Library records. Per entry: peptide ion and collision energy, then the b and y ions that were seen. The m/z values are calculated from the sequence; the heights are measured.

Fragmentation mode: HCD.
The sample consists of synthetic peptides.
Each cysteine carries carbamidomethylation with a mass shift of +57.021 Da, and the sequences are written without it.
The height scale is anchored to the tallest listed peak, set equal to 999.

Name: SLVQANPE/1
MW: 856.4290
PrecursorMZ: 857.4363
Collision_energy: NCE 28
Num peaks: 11
201.123 380 b2
245.113 999 y2
300.192 400 b3
359.156 410 y3
428.250 410 b4
430.193 70 y4
499.287 729 b5
558.252 120 y5
613.330 599 b6
657.320 60 y6
710.383 50 b7

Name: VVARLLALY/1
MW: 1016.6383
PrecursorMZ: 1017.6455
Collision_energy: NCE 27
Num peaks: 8
182.081 40 y1
270.181 60 b3
426.282 370 b4
539.366 130 b5
652.450 170 b6
723.488 270 b7
748.472 100 y6
836.572 999 b8

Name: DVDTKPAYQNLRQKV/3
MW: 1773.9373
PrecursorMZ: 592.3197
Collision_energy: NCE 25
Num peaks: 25
118.086 40 y1
215.103 300 b2
246.181 20 y2
330.130 130 b3
379.238 20 y6^2
431.177 100 b4
443.267 20 y7^2
524.799 40 y8^2
530.341 40 y4
560.317 20 y9^2
566.767 20 b10^2
608.844 789 y10^2
643.425 30 y5
672.891 170 y11^2
701.360 20 b12^2
723.415 300 y12^2
727.362 30 b7
757.468 70 y6
765.389 40 b13^2
780.928 999 y13^2
829.436 90 b14^2
830.462 30 y14^2
885.526 20 y7
890.425 20 b8
1216.680 30 y10

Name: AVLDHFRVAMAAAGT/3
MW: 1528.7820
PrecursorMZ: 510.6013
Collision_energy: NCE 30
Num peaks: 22
120.066 340 y1
171.113 320 b2
177.087 160 y2
284.197 30 b3
399.224 20 b4
420.230 110 b7^2
469.764 70 b8^2
505.283 420 b9^2
536.283 60 b5
566.290 10 y11^2
570.803 400 b10^2
606.321 999 b11^2
641.840 769 b12^2
677.358 190 b13^2
683.351 10 b6
705.869 70 b14^2
839.452 30 b7
938.521 10 b8
1009.558 30 b9
1140.598 20 b10
1211.635 30 b11
1282.672 20 b12